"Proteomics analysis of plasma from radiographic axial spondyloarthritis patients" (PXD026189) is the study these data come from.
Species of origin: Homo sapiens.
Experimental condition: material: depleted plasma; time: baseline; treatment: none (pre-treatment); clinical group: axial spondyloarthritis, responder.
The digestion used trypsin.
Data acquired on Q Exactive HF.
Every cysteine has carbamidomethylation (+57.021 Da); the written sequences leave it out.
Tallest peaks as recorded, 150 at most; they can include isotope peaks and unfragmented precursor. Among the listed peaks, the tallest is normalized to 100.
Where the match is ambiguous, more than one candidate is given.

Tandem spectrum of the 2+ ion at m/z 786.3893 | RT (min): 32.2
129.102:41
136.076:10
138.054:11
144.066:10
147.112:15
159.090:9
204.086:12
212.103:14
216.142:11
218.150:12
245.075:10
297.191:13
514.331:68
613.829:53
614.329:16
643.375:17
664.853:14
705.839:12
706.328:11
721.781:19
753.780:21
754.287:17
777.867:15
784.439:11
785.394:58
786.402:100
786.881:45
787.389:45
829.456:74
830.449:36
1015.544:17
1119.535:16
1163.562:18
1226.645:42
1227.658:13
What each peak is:
829.46: y7
514.33: y5
613.83: y11++
1226.65: y11
129.10: y1-H2O
643.38: y6
1015.54: y9
614.33: y11++ 13C
147.11: y1
777.87: parent-NH3++
212.10: int PN
1227.66: y11 13C
297.19: int PAK
218.15: y2
245.08: b2
159.09: immonium W
Possible identities:
  EDTPNSVWEPAKAK (99%)
Molecular formula: C69H106N18O24 | Precursor error: +0.8 ppm | Source protein: Complement C1s subcomponent (C1S, P09871) | Location: 297-310 | Protein's organism: Homo sapiens | Observed mass: 1570.764 Da | Order not shown by the fragments: E1-D2, P4-N5, S6-V7, P10-K12